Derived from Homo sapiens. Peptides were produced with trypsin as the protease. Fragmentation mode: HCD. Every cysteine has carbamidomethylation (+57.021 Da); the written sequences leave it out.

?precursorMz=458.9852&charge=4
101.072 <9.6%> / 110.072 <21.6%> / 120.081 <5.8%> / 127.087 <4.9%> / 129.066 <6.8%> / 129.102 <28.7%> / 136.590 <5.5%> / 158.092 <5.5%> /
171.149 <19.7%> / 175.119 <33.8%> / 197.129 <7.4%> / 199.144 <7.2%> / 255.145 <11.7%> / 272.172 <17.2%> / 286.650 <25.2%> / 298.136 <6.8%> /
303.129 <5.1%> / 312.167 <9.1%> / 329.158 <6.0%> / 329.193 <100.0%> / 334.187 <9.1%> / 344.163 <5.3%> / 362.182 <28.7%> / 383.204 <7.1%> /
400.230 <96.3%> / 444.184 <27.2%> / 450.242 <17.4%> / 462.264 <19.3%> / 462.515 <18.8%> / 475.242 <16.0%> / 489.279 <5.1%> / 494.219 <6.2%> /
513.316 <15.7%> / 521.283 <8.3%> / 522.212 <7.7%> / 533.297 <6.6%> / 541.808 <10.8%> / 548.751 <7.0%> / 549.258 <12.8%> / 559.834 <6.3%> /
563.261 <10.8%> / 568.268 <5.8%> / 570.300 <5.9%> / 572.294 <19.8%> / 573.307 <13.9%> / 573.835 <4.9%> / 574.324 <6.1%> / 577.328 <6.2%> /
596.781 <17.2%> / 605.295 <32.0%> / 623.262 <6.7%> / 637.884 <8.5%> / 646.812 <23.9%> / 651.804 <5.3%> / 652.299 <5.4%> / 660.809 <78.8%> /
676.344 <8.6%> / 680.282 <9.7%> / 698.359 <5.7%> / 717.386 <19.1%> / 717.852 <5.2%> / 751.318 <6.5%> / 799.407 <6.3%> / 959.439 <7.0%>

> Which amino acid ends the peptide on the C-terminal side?
Arginine, i.e. R.

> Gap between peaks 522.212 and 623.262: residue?
The gap comes to 101.050. The residue that fits is threonine (T), residue mass 101.048.

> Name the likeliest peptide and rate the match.
[Gln->pyro-Glu]-QLHCTGALRDGQLAGPR
Confidence: 99%

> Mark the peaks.
y3	329.19
y4	400.23
b12^2	660.81
y1	175.12
b3	362.18
Imm-H	110.07
b11^2	596.78
y2	272.17
y5	513.32
y2-NH3	255.15
y10^2	541.81
b6	680.28
Imm-Q	101.07
a3	334.19
y3-NH3	312.17
b4	522.21
a2	197.13
y4-NH3	383.20
int. GA	129.07
b5	623.26
y10-NH3^2	533.30
b7	751.32
y11^2	577.33
a4	494.22
int. RDG	329.16
b10^2	568.27
y1-NH3	158.09
y2^2	136.59
b12-NH3^2	652.30
b12-H2O^2	651.80
b5-H2O^2	303.13

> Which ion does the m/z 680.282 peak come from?
That peak, m/z 680.282, is b6: the first 6 residues (QLHCTG), charge 1+.

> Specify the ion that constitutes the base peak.
m/z 329.193, ion y3, the last 3 residues (GPR), charge 1+.

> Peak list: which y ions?
y1, y2, y3, y4, y5, y10 and y11.